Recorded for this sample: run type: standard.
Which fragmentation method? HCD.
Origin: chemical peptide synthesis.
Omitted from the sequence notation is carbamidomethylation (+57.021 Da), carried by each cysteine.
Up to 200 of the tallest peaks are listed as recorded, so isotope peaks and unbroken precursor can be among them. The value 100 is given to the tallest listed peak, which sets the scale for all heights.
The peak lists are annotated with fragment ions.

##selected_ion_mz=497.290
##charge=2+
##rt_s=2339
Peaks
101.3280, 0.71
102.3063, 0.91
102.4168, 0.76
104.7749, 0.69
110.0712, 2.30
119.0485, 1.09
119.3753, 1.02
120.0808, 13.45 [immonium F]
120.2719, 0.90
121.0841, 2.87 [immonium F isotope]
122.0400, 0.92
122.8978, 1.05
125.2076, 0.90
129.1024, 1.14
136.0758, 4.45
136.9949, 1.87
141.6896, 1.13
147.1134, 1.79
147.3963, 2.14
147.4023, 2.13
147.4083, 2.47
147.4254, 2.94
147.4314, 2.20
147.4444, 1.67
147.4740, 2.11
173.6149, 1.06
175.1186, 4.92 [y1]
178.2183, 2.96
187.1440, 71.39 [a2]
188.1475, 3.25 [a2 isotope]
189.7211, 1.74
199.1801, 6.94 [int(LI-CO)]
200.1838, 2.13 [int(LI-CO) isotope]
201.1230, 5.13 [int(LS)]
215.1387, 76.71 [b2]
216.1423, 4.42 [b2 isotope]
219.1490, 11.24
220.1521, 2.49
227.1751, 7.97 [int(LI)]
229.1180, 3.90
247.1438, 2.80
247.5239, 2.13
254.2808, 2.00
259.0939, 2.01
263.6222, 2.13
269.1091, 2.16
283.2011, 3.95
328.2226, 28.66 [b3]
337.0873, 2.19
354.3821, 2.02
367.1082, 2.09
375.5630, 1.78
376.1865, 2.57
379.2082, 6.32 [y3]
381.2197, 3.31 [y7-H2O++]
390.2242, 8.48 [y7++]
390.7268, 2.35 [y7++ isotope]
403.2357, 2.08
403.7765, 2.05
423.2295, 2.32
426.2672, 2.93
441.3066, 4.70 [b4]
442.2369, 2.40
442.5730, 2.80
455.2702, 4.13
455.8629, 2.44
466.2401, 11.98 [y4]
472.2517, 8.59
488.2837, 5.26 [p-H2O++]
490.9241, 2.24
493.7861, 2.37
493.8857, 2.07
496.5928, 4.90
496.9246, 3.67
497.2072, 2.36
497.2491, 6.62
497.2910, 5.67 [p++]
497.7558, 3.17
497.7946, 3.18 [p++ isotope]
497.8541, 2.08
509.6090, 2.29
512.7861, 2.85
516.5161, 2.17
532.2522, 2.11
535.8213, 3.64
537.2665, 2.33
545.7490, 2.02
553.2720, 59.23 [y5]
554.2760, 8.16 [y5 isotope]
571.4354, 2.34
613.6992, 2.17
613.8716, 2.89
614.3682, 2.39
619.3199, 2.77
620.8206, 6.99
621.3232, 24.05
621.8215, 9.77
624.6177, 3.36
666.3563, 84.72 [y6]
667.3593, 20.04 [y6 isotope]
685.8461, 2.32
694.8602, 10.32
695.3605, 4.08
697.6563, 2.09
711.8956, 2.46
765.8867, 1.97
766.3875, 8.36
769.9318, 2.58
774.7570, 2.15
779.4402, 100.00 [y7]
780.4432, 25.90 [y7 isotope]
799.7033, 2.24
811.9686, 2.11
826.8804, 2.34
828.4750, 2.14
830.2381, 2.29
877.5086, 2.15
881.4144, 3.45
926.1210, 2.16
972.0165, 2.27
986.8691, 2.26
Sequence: TLILSSGFR - 99%
Modifications: none
Molecular formula: C45H76N12O13
Bonds covered: 6 of 8
Order not shown by the fragments: T1-L2, G7-F8